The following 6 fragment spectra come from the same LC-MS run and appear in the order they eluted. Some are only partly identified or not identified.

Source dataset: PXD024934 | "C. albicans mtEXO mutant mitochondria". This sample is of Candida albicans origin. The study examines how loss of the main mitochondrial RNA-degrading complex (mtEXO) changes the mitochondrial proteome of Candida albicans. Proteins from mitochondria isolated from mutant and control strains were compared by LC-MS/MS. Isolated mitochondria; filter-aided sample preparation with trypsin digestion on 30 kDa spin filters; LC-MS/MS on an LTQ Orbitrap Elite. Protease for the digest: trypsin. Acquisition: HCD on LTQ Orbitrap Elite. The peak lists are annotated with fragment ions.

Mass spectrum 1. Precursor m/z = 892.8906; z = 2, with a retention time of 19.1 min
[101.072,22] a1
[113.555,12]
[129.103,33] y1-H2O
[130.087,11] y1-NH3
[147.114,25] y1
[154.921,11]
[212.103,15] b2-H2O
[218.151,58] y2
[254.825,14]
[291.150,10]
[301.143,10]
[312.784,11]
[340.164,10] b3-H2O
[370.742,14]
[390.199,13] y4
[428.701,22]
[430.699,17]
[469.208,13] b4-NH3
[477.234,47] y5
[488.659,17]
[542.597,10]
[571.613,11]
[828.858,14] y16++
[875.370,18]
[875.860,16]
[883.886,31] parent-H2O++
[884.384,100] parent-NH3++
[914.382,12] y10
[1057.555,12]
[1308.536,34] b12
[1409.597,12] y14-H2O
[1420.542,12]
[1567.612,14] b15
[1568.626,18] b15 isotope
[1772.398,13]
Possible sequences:
1. QTQQQQESAAADSGDAK, carrying a sodium ion in place of a proton (+21.982 Da) at an undetermined site - tentative

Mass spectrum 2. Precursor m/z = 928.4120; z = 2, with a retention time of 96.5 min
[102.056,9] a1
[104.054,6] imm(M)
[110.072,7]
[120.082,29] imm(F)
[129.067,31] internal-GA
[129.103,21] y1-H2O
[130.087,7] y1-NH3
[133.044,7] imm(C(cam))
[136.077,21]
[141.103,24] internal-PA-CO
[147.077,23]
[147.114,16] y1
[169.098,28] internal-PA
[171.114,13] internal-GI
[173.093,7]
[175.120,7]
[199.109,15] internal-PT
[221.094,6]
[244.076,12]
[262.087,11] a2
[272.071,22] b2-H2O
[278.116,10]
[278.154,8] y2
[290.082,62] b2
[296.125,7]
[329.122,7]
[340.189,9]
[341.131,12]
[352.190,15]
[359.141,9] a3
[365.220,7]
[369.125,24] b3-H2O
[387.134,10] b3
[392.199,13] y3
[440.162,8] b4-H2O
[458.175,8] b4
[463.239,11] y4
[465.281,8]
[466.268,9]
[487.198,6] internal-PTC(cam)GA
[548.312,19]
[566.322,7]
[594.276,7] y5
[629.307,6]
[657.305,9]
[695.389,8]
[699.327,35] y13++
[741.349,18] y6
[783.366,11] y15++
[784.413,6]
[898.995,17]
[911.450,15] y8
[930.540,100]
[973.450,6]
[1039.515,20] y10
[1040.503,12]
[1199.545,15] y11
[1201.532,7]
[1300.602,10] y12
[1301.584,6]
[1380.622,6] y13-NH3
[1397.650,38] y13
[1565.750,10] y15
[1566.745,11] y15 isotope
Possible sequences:
1. EC(cam)PAPTC(cam)GAGIFMANMK selected as M+1 - confident
Modified residues: carbamidomethylation on C2 and carbamidomethylation on C7; Theoretical neutral mass: 1853.7933 Da; Share of listed intensity explained: 62%; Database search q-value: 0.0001

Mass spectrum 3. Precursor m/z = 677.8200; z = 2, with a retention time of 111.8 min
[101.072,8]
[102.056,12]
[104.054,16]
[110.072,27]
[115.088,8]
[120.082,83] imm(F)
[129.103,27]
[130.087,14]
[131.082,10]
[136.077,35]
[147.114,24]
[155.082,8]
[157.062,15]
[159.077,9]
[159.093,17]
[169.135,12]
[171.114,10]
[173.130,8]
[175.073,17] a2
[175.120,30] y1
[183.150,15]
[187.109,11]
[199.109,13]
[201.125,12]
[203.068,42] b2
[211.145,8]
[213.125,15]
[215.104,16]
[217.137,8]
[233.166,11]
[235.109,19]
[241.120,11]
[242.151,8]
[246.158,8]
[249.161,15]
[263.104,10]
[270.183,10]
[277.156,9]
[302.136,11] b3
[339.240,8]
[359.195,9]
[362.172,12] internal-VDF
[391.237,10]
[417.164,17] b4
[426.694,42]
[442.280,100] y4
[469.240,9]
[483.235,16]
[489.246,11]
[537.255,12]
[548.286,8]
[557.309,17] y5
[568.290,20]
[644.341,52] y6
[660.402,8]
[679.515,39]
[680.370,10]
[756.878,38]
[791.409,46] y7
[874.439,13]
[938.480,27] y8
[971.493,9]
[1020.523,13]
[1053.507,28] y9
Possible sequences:
1. SDVDFFSN(deam)GPLR - confident
Modified residues: deamidation on N8; Theoretical neutral mass: 1353.6201 Da; Precursor mass error: +3.9 ppm; Share of listed intensity explained: 40%; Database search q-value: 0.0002

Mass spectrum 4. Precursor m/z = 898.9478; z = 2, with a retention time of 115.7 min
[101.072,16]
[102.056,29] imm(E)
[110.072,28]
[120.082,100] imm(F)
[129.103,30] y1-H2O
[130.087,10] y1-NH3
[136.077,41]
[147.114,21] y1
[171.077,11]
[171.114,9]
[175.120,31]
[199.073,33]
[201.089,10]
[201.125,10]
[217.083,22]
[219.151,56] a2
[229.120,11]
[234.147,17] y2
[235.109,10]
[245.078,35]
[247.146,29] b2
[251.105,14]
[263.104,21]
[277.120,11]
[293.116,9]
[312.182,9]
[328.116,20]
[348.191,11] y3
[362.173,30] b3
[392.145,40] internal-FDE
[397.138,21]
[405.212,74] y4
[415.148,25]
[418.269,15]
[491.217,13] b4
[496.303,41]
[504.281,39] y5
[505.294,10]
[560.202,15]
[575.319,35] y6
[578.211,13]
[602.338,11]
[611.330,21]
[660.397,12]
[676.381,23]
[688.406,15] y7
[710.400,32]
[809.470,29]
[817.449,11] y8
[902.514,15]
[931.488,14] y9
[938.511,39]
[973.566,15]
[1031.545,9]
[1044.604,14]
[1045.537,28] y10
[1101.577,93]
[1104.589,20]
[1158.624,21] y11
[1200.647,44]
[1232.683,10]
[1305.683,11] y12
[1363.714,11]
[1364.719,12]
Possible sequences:
1. VFDEFLNNELAVGNSK selected as M+1 - confident
Modified residues: none; Theoretical neutral mass: 1794.8788 Da; Share of listed intensity explained: 41%; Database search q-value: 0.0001

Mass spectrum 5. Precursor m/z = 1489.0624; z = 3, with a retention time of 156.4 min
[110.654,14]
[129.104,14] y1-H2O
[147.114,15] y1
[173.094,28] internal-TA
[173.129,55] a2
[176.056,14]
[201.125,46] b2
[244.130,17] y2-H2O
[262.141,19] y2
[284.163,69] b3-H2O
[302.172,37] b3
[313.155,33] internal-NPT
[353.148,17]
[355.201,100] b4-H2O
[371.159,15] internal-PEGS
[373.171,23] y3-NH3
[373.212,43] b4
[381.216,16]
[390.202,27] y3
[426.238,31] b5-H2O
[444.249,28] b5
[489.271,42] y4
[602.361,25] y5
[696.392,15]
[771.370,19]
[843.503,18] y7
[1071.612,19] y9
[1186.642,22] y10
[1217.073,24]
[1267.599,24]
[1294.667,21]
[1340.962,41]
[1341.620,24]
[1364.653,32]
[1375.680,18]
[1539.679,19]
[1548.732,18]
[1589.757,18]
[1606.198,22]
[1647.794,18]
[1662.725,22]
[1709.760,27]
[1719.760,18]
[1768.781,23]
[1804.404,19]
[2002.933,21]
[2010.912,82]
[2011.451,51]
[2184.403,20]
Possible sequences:
1. SLTAAPEGSIVLLHAC(cam)C(cam)HNPTGMDLTSEQWDEVLQIVQDK selected as M+2 - leaning
2. SLTAAPEGSIVLLHAC(cam)C(cam)HN(deam)PTGMDLTSEQWDEVLQIVQDK selected as M+1 - doubtful

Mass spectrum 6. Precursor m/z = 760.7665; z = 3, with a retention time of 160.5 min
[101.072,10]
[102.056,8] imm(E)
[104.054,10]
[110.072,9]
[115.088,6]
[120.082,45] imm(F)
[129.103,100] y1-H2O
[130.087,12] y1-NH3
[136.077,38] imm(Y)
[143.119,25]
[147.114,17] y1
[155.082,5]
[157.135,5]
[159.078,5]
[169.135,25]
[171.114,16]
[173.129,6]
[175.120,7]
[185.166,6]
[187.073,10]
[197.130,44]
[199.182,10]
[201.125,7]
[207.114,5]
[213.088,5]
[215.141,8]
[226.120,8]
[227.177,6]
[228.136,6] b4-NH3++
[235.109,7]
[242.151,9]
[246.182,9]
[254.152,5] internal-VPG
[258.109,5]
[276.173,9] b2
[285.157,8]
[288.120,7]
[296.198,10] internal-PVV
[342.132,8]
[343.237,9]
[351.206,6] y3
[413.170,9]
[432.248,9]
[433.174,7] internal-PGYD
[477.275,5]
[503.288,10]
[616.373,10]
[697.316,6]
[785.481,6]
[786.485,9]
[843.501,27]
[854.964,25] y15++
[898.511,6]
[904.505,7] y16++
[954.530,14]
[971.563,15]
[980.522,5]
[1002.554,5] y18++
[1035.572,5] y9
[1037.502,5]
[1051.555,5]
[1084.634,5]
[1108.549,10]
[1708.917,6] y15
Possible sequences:
1. FKPVVPGYDKLEELLSLGFK selected as M+1 - fairly confident
Modified residues: none; Theoretical neutral mass: 2278.2613 Da; Share of listed intensity explained: 41%; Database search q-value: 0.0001